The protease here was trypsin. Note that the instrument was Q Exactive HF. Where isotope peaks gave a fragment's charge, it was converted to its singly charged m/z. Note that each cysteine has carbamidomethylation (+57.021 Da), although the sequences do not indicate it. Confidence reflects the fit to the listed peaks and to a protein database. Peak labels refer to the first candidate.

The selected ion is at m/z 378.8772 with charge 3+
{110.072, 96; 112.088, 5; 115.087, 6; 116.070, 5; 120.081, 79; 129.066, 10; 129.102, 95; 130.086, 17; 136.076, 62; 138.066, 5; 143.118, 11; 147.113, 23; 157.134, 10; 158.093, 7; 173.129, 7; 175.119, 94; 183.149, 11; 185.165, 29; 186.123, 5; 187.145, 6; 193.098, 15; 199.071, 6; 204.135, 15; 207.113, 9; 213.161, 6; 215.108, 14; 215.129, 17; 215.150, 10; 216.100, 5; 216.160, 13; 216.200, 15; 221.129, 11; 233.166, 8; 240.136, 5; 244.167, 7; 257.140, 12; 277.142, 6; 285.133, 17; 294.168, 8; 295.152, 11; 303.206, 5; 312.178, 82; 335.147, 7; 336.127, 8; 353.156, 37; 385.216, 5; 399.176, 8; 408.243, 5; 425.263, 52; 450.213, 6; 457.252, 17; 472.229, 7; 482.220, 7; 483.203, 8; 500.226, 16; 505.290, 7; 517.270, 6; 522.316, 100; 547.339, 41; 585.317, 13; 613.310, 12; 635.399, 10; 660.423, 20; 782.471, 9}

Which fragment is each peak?
175.119: y1 +R, 312.178: y2 +H, 425.263: y3 +I, 522.316: y4 +P, 635.399: y5 +L, 782.471: y6 +F, 216.100: b2 +TN, 353.156: b3 +H, 500.226: b4 +F, 613.310: b5 +L, 158.093: y1-NH3, 294.168: y2-H2O, 295.152: y2-NH3, 505.290: y4-NH3, 199.071: b2-NH3, 335.147: b3-H2O, 336.127: b3-NH3, 482.220: b4-H2O, 483.203: b4-NH3, 472.229: a4, 585.317: a5, 257.140: internal HF-CO, 285.133: internal HF, 399.176: internal NHF, 110.072: imm(H), 112.088: imm(R-NH3), 120.081: imm(F)

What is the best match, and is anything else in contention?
{"TNHFLPIHR": "99%"}

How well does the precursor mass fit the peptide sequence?
m/z calculated: 378.8771. Resulting error: +0.3 ppm.

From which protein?
ATP synthase subunit beta (LOC100835839, I1HGP9), residues 183 to 191 (shared; other genes: 1).